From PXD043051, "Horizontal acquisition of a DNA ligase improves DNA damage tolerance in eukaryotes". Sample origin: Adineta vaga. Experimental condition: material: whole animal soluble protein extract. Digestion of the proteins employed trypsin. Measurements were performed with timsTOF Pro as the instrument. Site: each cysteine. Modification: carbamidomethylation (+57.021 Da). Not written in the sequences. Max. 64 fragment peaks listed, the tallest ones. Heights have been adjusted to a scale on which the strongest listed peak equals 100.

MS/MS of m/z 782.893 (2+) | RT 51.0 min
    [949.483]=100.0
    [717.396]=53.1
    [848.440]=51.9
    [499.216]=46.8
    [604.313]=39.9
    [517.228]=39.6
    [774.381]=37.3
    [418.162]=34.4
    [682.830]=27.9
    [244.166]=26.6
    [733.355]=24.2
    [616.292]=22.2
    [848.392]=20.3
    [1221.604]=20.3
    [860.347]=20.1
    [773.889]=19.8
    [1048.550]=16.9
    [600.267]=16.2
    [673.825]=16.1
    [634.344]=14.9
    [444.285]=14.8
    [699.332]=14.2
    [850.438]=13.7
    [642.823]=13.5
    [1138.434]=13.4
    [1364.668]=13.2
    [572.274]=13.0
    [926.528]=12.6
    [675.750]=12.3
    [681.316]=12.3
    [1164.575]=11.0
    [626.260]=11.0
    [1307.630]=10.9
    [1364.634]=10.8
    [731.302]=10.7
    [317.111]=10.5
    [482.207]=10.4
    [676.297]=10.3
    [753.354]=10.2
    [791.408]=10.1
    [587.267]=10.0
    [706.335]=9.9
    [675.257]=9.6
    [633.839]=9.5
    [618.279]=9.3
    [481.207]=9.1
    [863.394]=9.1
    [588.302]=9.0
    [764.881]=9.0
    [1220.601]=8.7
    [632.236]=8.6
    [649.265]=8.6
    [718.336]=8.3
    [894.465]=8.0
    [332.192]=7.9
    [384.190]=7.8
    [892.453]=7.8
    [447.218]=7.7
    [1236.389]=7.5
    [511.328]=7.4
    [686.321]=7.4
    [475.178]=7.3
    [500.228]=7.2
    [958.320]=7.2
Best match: VTGSGDVTMICSLPK 0.99
PTMs: only the fixed ones
Molecular formula: C65H113N17O23S2
Calculated monoisotopic mass: 1563.7637 Da
Cleavages seen: 11 of 14
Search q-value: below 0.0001
Precursor neutral mass: 1563.771 Da
Stretches of unproven order: G5-D6, S12-L13, P14-K15
Assignments: y2 = 244.166; y4 = 444.285; y5 = 604.313; y6 = 717.396; y7 = 848.440; y8 = 949.483; y9 = 1048.550; y11 = 1220.601; y12 = 1307.630; y13 = 1364.668; y13^2 = 682.830; y14^2 = 733.355; b6 = 517.228; b7 = 616.292; b9 = 848.392; y13-18^2 = 673.825; b5-18 = 384.190; b6-18 = 499.216; b8-18 = 699.332; a7 = 588.302; precursor-18^2 = 773.889; precursor-17^2 = 774.381; internal GSGD = 317.111